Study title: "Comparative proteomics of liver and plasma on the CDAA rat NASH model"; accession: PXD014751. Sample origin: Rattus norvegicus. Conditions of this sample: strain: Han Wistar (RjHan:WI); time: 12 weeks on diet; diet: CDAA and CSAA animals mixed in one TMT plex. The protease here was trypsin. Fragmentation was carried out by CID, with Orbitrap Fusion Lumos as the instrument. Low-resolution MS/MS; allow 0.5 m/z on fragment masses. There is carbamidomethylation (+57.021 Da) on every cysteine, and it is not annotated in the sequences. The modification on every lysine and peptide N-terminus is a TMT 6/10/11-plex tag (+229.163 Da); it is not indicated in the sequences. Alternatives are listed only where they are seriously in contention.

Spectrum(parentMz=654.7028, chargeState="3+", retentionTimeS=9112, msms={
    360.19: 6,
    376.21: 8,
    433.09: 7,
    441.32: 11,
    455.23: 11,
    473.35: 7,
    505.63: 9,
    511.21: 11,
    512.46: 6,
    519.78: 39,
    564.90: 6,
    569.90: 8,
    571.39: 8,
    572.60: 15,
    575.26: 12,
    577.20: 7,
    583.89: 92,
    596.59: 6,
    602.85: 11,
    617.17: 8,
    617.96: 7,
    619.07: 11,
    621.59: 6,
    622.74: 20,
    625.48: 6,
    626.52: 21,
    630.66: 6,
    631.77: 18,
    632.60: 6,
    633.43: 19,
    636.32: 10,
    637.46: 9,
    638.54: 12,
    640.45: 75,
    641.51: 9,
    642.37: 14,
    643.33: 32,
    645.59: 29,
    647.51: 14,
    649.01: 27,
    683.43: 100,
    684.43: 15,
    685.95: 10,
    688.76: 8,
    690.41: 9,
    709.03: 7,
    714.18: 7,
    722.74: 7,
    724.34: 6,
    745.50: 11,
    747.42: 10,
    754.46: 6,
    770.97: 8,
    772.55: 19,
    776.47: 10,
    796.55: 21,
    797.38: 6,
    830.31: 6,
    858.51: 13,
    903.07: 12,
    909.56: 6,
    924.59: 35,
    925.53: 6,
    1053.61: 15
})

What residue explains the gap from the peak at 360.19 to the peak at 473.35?
Subtraction gives 113.16, which matches the residue mass of leucine or isoleucine (L/I) (113.08).

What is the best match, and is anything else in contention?
DLISNHEQLPILGQR - firm

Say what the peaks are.
360.19 y3
473.35 y4
683.43 y6
796.55 y7
924.59 y8
1053.61 y9
571.39 b3
772.55 b5
909.56 b6
519.78 b7++
583.89 b8++
745.50 b11++
754.46 b5-H2O
455.23 b6++ or y4-H2O
640.45 b9++ or b4-H2O
649.01 precursor-H2O+++
684.43 y6 isotope
797.38 y7 isotope
925.53 y8 isotope